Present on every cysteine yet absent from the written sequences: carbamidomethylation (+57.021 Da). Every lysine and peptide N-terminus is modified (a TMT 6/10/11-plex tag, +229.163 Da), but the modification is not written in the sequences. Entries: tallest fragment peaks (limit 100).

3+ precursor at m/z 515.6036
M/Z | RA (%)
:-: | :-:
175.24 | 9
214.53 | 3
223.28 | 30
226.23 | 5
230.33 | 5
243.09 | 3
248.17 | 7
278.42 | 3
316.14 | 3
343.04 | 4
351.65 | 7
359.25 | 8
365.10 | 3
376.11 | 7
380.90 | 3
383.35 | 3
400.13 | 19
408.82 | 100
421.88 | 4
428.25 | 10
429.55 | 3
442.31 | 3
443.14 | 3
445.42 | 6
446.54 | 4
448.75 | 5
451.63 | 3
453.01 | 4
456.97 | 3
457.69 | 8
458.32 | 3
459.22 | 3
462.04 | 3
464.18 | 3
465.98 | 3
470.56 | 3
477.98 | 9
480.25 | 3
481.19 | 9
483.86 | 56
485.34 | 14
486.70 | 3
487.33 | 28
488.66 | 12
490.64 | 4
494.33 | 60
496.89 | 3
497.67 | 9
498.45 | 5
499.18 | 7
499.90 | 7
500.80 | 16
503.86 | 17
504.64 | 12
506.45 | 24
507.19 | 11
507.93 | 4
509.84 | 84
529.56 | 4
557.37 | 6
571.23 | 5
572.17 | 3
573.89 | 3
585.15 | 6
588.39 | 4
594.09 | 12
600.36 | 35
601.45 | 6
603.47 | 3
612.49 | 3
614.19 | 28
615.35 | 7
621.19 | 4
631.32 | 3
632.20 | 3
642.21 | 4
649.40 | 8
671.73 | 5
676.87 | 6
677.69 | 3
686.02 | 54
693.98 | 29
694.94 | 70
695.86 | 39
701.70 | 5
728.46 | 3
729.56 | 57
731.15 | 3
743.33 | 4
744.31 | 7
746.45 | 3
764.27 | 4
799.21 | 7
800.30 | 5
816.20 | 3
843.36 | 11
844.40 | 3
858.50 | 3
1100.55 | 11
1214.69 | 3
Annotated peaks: 175.24 y1 +R; 223.28 y3 2+ +NR; 631.32 y5 +GE; 408.82 y7 2+ +NA; 594.09 y10 2+ +QIE; 359.25 b1 +E; 487.33 b2 +Q; 600.36 b3 +I; 729.56 b4 +E; 843.36 b5 +N; 1100.55 b8 +AGE; 1214.69 b9 +N; 686.02 b10 2+ +R; 428.25 y3-NH3; 509.84 prec-H2O 3+; 601.45 b3 isotope; 844.40 b5 isotope
Call: EQIENAGENRR
Estimated probability: 99%
Molecular formula: C59[13C]4H106N21[15N]O23; Theoretical neutral mass: 1543.7906 Da; Share of listed intensity explained: 39%; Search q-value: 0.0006; From protein: Dynein-1-alpha heavy chain (PAPYR_6141, A0ABQ8UIC2); Location: 262-272; Organism: Paratrimastix pyriformis; Neutral mass: 1543.789 Da; Order taken from the database: G7-E8

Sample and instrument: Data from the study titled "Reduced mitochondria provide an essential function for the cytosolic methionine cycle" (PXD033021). The biological material was derived from Paratrimastix pyriformis. Experimental condition: material: cells; tmt channels: differential centrifugation subcellular fractions (LOPIT). Digestion of the proteins employed trypsin. Mass spectrometer Orbitrap Fusion, fragmentation CID. Fragment m/z values are accurate only to about 0.5.